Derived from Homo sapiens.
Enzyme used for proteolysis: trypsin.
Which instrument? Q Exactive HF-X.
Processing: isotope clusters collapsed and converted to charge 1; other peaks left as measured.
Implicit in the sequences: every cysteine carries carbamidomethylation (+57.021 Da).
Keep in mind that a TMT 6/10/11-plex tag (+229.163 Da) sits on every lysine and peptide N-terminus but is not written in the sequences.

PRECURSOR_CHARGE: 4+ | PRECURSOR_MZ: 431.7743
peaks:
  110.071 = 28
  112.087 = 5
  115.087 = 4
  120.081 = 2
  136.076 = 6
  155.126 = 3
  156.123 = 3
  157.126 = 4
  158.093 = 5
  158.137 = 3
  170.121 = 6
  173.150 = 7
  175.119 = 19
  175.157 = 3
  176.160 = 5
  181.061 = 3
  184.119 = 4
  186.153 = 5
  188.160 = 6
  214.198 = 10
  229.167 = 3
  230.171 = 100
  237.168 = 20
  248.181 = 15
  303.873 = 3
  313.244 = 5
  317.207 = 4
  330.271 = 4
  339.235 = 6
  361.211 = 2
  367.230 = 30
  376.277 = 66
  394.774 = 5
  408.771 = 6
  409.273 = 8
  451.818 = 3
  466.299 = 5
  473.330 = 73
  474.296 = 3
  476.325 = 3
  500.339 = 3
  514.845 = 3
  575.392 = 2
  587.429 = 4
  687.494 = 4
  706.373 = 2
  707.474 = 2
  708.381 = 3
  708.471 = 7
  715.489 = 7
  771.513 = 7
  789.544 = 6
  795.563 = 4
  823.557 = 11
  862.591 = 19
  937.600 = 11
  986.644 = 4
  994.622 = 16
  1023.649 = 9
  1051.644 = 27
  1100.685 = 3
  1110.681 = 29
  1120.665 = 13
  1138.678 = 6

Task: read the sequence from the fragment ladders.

Precursor m/z = 431.7743, charge = 4+, neutral mass = 1723.068 Da.

b ions in order from the N-terminus, measured from a proton (1.007):
b1 367.230: +366.223 = H with the terminal +229.16
b2 466.299: +99.069 = V
b3 823.557: +357.258 = K(+229.16)
b4 937.600: +114.043 = N
b5 994.622: +57.022 = G
b6 1051.644: +57.022 = G
b7 1138.678: +87.034 = S
From: last b ion; to: whole peptide (MH+ - H2O); difference: 567.39 = an open gap

Result: HVKNGGS<gap 567.39>, incomplete where a mass is shown.

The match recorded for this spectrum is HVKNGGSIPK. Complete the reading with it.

567.39: IPK[TMT6plex], 567.395 by calculation
Peptide mass: 1723.071 Da (calculated).

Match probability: 99%
Fragment ions:
230.171	tag ion
473.330	y2
376.277	y1
367.230	b1
1110.681	a7
110.071	H immonium
1051.644	b6
237.168	y2++
994.622	b5
1120.665	b7-H2O
823.557	b3
937.600	b4
1023.649	a6
1138.678	b7
339.235	a1
466.299	b2
184.119	b1++
795.563	a3